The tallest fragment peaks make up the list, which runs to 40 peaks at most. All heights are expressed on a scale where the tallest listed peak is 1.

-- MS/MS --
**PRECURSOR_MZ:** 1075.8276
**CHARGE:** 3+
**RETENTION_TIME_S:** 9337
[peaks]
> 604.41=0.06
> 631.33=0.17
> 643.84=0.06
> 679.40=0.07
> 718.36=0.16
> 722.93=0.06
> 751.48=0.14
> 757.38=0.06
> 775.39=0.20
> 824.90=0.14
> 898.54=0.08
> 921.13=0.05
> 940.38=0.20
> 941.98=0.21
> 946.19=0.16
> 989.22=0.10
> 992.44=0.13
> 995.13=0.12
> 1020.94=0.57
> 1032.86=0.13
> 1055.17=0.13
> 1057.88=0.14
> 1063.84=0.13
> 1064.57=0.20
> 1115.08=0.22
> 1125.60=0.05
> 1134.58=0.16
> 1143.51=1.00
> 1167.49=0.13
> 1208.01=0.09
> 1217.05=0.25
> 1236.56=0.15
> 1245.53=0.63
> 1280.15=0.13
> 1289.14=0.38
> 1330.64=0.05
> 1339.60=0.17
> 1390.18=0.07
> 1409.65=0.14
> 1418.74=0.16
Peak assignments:
ion	m/z
y3	604.41
y9++	643.84
y10++	679.40
y11++	722.93
y12++	751.48
y14++	898.54
y15++	941.98
y16++	992.44
y18++	1064.57
y19++	1115.08
y20++	1143.51
y21++	1217.05
y22++	1245.53
y23++	1289.14
y25++	1390.18
y26++	1418.74
y26+++	946.19
y27+++	995.13
y28+++	1032.86
b9	940.38
y20-H2O++	1134.58
y21-H2O++	1208.01
y22-H2O++	1236.56
y23-H2O++	1280.15
y24-H2O++	1330.64
y26-H2O++	1409.65
b6-H2O	631.33
b8-H2O	775.39
y4 or b7-H2O	718.36
y13++ or y22-H2O+++	824.90
y17++ or b21++	1020.94
b12-H2O or y8-H2O	1167.49
y24++ or y10-H2O	1339.60
ID: (ac)-SLFGTTSGFGTSGTSM(ox)FGSATTDNHNPMK(tmt) (very high)
Theoretical neutral mass: 3224.4593 Da
Error: +0.5 ppm
Explained intensity: 91%
Bond coverage: 18 of 28
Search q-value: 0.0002
From protein: mRNA export factor RAE1 (RAE1, P78406)
Taxon: Homo sapiens

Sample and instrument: Organism(s): Homo sapiens. Recorded for this sample: run type: fraction series; strain: Jurkat; material: cells; health: T-cell acute lymphoblastic leukemia cell line; time: 4 hours; tmt channels: vehicle (DMSO) x3, ALV1 1 µM, ALV2 1 µM; fraction: 9. Proteins were subjected to digestion with trypsin. Precursors were fragmented using CID; instrument: Orbitrap Fusion Lumos. Fragment tolerance: 0.5 m/z.